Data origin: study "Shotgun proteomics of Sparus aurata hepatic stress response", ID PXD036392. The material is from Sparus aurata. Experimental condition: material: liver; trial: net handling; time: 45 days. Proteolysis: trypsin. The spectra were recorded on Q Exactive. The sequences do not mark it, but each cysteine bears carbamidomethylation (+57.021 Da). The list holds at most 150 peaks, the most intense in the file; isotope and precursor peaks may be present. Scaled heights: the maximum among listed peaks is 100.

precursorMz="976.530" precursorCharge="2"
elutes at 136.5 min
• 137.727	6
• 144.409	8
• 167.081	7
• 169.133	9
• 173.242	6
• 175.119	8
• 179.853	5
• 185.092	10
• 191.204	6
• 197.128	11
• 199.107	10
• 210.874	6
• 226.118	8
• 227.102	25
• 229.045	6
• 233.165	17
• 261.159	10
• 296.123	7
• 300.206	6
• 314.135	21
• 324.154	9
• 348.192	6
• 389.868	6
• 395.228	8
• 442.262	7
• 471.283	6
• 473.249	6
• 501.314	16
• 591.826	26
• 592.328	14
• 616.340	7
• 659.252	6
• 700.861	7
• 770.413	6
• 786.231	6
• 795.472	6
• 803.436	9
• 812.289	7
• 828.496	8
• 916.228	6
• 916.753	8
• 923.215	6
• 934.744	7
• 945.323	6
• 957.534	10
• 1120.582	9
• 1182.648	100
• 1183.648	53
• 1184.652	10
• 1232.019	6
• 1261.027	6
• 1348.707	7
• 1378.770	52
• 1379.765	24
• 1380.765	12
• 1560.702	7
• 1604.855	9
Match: FISPEPVPQEVIDNVIR (very strong)
Modifications: none | Chemical formula: C89H142N22O27 | Calculated monoisotopic mass: 1951.0415 Da | Protein match: iodotyrosine deiodinase (IYD, A0A671WAA7) | Species: Sparus aurata | Neutral mass: 1951.045 Da | Order not fixed by the main ion series: F1-I2, P4-E5, P6-V7, P8-Q9, V11-I12, N14-I16
Interpreted peaks:
175.119,y1
501.314,y4
616.340,y5
828.496,y7
957.534,y8
1182.648,y10
591.826,y10(2+)
1378.770,y12
1604.855,y14
261.159,b2
348.192,b3
770.413,b7
233.165,a2
167.081,internal SP-H2O
169.133,internal PV-CO
185.092,internal SP
197.128,internal PV
199.107,internal PE-CO
226.118,internal PQ
227.102,internal PE
296.123,internal SPE-H2O
314.135,internal SPE
324.154,internal PEP
592.328,y10(2+) M+1
1183.648,y10 M+1
1184.652,y10 M+2
1379.765,y12 M+1
1380.765,y12 M+2